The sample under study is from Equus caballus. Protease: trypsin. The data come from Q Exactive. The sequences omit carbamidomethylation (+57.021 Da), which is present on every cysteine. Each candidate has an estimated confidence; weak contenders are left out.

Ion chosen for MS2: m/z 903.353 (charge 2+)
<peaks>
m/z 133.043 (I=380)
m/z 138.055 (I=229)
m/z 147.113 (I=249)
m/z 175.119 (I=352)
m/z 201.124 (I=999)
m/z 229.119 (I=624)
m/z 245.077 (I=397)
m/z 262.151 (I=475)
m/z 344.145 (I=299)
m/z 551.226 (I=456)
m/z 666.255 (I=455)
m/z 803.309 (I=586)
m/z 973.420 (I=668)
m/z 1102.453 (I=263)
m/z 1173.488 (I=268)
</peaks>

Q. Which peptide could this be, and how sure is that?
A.
  DLDECAEGLHDCESR (prob. 0.90)

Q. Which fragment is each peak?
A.
y1+ +R	175.119
y2+ +S	262.151
y4+ +CE	551.226
y5+ +D	666.255
y6+ +H	803.309
y8+ +GL	973.420
y9+ +E	1102.453
y10+ +A	1173.488
b2+ +DL	229.119
b3+ +D	344.145
a2+	201.124
int(DE)	245.077
imm C(cam)	133.043

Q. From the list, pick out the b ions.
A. b2 and b3.

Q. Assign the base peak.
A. mz=201.124; ion=a2+; description=the first 2 residues (DL), charge 1+, minus CO